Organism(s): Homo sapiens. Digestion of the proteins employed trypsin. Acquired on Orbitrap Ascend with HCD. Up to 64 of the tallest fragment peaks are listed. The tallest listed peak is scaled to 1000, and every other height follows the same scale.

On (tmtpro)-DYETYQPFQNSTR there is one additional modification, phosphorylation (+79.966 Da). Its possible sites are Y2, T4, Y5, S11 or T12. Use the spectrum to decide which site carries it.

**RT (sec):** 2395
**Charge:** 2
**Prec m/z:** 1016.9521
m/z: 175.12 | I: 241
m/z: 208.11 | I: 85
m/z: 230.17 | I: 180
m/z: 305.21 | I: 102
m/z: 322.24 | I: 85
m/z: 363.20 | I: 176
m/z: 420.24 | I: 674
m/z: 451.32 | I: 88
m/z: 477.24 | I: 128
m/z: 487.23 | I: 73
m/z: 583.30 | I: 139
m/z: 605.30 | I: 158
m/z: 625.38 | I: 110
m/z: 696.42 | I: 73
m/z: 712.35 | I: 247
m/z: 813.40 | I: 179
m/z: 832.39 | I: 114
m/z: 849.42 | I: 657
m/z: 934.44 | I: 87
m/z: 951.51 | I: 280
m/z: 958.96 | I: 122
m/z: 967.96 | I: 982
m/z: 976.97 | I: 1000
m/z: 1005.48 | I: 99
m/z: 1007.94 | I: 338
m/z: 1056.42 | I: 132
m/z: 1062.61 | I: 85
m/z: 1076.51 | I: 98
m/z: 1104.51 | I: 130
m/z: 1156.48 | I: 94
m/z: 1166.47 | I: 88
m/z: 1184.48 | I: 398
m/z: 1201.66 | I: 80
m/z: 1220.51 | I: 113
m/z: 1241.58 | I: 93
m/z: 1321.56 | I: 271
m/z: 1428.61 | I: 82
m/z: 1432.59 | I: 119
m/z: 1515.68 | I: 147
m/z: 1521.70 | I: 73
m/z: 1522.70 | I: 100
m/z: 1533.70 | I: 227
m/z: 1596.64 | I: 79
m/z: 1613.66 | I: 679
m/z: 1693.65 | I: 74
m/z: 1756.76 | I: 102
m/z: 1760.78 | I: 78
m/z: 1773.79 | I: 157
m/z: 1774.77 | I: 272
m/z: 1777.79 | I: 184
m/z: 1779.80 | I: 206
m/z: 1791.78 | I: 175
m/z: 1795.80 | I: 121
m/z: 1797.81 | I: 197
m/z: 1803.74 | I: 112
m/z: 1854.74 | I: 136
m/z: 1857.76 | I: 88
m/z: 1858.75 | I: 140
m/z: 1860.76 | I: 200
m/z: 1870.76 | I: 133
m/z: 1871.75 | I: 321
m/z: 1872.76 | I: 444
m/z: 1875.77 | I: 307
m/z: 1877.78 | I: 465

Agreement with b4 at 813.40 and y9 at 1220.51 is found for Y5 but not for T4. ion(s): b3 at 712.35, b4 at 813.40 and y10 at 1321.56 | fits: Y5 | does not fit: Y2. When tested against y3 at 363.20, y7 at 849.42 and b6 at 1184.48, the placement at Y5 holds and the placement at S11 does not. The modification resides on Y5; written in full, (tmtpro)-DYETY(ph)QPFQNSTR.

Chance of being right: 99%
Fragment assignments: 175.12 is y1; 305.21 is cleaved tag; 363.20 is y3; 420.24 is b1; 477.24 is y4; 487.23 is PFQN internal; 583.30 is b2; 605.30 is y5; 712.35 is b3; 813.40 is b4; 832.39 is y7-NH3; 849.42 is y7; 967.96 is prec-H3PO4^2; 1007.94 is prec-H2O^2; 1056.42 is b5; 1156.48 is a6; 1166.47 is b6-H2O; 1184.48 is b6; 1220.51 is y9; 1321.56 is y10; 1428.61 is b8; 1432.59 is y11-H2O; 1596.64 is y12-NH3; 1613.66 is y12